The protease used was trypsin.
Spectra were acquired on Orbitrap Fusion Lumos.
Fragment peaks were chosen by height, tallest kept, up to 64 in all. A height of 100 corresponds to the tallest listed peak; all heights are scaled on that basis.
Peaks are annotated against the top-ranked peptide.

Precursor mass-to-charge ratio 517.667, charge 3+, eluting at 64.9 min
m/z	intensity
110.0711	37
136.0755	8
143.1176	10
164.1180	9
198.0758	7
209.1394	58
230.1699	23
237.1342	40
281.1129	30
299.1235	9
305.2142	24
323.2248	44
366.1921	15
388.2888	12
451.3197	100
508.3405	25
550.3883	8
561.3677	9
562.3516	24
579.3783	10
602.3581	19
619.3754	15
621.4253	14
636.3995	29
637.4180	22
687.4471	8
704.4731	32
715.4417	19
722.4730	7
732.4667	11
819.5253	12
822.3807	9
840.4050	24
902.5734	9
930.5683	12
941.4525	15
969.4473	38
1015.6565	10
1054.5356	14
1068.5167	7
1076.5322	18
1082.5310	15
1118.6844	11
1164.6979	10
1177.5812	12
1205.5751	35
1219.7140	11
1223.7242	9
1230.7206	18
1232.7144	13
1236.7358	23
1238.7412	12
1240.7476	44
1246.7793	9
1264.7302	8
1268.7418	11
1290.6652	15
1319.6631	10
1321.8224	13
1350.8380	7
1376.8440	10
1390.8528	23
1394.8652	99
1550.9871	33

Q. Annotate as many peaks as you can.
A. 451.3197: y1 +K(+304.21), 508.3405: y2 +G, 621.4253: y3 +L, 722.4730: y4 +T, 819.5253: y5 +P, 732.4667: b4, 930.5683: b6 +PT, 602.3581: b3-NH3, 715.4417: b4-NH3, 704.4731: a4, 902.5734: a6, 1550.9871: prec, 305.2142: intact tag

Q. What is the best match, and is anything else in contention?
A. (+304.21)-RTGIPTLGK(+304.21)
Assignment confidence: 0.99

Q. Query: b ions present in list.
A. b4 and b6.

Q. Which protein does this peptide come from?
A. Bifunctional methylenetetrahydrofolate dehydrogenase/cyclohydrolase, mitochondrial (Mthfd2, P18155), residues 186 to 194.

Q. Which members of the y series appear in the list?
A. y1, y2, y3, y4 and y5.